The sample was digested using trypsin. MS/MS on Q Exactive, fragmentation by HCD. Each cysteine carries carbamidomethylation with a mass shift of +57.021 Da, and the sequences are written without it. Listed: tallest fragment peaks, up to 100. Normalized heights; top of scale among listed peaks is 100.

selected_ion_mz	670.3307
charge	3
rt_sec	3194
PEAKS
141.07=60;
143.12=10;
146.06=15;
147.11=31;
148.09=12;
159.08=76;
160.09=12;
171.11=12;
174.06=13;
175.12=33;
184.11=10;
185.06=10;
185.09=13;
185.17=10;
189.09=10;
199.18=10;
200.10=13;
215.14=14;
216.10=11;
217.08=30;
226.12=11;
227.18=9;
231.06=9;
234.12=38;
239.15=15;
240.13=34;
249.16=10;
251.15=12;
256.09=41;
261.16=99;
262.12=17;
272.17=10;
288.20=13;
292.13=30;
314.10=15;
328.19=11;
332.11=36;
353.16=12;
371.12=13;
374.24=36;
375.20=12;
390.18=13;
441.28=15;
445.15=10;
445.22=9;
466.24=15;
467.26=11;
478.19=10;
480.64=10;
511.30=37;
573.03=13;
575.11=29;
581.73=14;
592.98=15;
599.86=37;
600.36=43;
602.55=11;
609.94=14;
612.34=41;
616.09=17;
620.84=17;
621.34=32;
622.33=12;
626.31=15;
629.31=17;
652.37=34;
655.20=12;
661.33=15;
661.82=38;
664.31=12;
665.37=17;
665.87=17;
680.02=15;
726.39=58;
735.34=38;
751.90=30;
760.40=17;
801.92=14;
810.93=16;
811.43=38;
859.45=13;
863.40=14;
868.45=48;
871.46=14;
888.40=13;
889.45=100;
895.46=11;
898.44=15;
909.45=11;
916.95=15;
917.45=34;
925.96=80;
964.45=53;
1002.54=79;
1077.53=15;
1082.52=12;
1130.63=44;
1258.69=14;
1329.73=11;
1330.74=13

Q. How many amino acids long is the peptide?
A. 17 residues.

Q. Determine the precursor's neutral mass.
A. 2007.970 Da, calculated as (m/z − 1.00728) × 3.

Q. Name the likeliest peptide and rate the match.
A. GTDDTW(kyn)AQKLYNTHLNK (fairly high)

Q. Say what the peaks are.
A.
141.07  b2-H2O
147.11  y1
159.08  b2
189.09  int. TD-CO
200.10  int. AQ
216.10  int. NT
217.08  int. TD
231.06  int. DD
234.12  int. W(kyn)A-CO
251.15  int. HL
256.09  b3-H2O
261.16  y2
262.12  int. W(kyn)A
292.13  int. TW(kyn)
314.10  int. TDD-H2O
332.11  int. TDD
353.16  int. NTH
371.12  b4-H2O
374.24  y3
390.18  int. W(kyn)AQ
466.24  int. NTHL
478.19  int. DTW(kyn)A
511.30  y4
612.34  y5
620.84  y10-H2O(2+)
621.34  y10-NH3(2+)
665.37  y11(2+)
665.87  y11(2+) 13C
726.39  y6
751.90  y12-NH3(2+)
760.40  y12(2+)
801.92  y13-H2O(2+)
810.93  y13(2+)
859.45  y14-H2O(2+)
868.45  y14(2+)
871.46  y7-H2O
889.45  y7
916.95  y15-H2O(2+)
917.45  y15-NH3(2+)
925.96  y15(2+)
1002.54  y8
1130.63  y9
1258.69  y10
1329.73  y11
1330.74  y11 13C

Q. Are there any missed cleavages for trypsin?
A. Missed cleavage count: 1; located after K9.

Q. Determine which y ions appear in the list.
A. y1, y2, y3, y4, y5, y6, y7, y8, y9, y10, y11, y12, y13, y14 and y15.

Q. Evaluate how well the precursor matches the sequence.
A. The calculated m/z comes out at 670.3289, for an error of +2.6 ppm.

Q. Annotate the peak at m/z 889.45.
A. Peak m/z 889.45 -> y7: the last 7 residues (YNTHLNK), charge 1+.